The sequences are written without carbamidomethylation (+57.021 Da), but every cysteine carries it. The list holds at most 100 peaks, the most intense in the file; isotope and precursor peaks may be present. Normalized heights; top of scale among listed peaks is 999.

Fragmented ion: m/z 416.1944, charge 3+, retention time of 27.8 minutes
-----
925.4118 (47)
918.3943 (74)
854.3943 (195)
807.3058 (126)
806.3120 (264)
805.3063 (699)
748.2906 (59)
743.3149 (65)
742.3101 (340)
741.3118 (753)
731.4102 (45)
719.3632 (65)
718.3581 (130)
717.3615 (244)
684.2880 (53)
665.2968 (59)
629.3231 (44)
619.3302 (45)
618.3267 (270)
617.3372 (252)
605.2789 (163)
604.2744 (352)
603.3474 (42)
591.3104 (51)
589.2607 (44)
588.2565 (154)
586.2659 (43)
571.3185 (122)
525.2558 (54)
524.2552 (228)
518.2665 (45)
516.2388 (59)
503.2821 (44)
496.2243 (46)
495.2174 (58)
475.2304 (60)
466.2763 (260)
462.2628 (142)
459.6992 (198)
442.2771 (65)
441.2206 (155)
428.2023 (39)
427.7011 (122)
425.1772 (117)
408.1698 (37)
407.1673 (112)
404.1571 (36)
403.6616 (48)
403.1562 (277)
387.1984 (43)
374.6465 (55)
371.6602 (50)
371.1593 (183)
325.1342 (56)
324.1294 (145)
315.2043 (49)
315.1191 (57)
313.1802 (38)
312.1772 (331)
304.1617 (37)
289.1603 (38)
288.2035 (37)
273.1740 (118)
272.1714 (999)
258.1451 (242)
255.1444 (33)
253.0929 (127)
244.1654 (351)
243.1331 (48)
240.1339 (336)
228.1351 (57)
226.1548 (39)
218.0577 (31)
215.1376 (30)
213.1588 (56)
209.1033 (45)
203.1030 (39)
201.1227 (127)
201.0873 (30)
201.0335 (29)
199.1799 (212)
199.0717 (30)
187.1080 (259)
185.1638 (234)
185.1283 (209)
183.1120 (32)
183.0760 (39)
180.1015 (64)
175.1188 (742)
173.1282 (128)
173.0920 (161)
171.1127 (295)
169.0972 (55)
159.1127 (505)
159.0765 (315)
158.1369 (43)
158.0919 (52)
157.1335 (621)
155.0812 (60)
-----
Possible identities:
1. ASVALGCM[Oxidation]EHR - 99%
Mods: oxidation on M8 | Elemental formula: C49H83N17O17S2 | Calculated mass: 1245.5594 Da | Matched intensity: 42% | Bond coverage: 9 of 10 | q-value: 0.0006 | Neutral mass: 1245.561 Da | Residues the ladder does not order: A1-S2
Assignments: y1 = 175.1188, y2 = 312.1772, y3 = 441.2206, y4 = 588.2565, y5 = 748.2906, y5^2+ = 374.6465, y6 = 805.3063, y6^2+ = 403.1562, y7 = 918.3943, y7^2+ = 459.6992, y8^2+ = 495.2174, b2 = 159.0765, b3 = 258.1451, y1-NH3 = 158.0919, y4-CH4SO = 524.2552, y5-CH4SO = 684.2880, y6-CH4SO = 741.3118, y6-CH4SO^2+ = 371.1593, y7-CH4SO = 854.3943, y7-CH4SO^2+ = 427.7011, b3-H2O = 240.1339, y2 13C = 313.1802, y6-CH4SO^2+ 13C = 371.6602, y6^2+ 13C = 403.6616, y7-CH4SO^2+ 13C = 428.2023, y4-CH4SO 13C = 525.2558, y4 13C = 589.2607, y6-CH4SO 13C = 742.3101, y6-CH4SO 13C2 = 743.3149, y6 13C = 806.3120

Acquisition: Digestion enzyme: trypsin. Spectra were acquired on Q Exactive.